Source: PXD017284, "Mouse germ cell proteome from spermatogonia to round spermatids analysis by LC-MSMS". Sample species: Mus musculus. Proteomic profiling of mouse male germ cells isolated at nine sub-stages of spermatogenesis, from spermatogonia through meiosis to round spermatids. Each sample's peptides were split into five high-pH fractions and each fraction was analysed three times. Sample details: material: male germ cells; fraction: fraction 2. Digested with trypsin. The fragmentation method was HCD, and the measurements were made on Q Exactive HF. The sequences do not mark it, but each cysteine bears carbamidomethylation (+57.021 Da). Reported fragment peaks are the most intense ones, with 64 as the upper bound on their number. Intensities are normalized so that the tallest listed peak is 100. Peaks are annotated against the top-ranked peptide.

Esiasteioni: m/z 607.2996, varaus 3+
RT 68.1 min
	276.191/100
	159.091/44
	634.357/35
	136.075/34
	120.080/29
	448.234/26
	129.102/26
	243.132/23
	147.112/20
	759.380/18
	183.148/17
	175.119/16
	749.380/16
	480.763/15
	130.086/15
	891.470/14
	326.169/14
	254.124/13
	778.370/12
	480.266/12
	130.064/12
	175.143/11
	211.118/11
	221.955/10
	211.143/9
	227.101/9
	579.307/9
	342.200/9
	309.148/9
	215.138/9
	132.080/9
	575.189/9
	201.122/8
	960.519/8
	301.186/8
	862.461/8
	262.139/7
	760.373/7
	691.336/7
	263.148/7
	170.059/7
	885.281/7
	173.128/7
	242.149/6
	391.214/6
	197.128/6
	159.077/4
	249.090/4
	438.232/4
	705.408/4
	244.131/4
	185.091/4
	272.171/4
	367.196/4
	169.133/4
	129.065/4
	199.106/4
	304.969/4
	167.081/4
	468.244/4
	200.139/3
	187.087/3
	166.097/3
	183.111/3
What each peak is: 147.112 y1 +K | 705.408 y7 | 891.470 y9 +GE | 575.189 b5 | 129.102 y1-H2O | 130.086 y1-NH3
Candidates, best first:
1. MGCPELQIGEASVTSLK (fairly confident, 90%)
Modified residues: only the fixed ones
Molecular formula: C76H130N20O27S2
Theoretical neutral mass: 1818.8856 Da
Error: -4.7 ppm
Intensity explained: 11%
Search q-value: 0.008
Protein match: Transmembrane protein 209 (Tmem209, Q8BRG8)
Organism: Mus musculus
Observed mass: 1818.877 Da
Residues whose order the peaks leave open: M1-E5, L6-I8, G9-E10, A11-L16